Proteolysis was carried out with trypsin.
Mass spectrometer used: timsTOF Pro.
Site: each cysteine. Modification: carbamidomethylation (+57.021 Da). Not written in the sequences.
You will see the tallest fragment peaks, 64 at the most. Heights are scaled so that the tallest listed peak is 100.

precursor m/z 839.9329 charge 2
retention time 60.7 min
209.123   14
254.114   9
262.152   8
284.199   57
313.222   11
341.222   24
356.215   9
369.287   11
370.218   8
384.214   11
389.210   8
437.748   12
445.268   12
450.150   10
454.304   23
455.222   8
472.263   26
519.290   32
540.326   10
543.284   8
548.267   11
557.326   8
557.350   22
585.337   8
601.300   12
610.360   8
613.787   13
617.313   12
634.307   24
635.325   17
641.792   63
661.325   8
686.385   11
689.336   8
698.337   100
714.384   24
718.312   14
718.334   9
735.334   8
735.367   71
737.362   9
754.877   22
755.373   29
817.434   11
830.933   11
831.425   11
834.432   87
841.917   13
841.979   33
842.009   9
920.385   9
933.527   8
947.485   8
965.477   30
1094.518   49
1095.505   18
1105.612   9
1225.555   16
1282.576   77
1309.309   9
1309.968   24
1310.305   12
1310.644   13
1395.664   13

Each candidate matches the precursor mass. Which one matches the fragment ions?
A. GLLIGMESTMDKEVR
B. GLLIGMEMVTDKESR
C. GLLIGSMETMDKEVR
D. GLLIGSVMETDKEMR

Candidate B, GLLIGMEMVTDKESR. How many b and y ions does each candidate match? 12 for A, 16 for B, 8 for C and 8 for D.

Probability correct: 99%
Assigned peaks: y2+ 262.152, y4+ 519.290, y6+ 735.367, y7+ 834.432, y8+ 965.477, y9+ 1094.518, y10+ 1225.555, y11+ 1282.576, y11++ 641.792, y12+ 1395.664, y12++ 698.337, y13++ 754.877, b3+ 284.199, b5+ 454.304, b6+ 585.337, b7+ 714.384, y6-NH3+ 718.334, y12-H2O++ 689.336, a6+ 557.350, prec-H2O++ 830.933, prec-NH3++ 831.425, y13++ isotope 755.373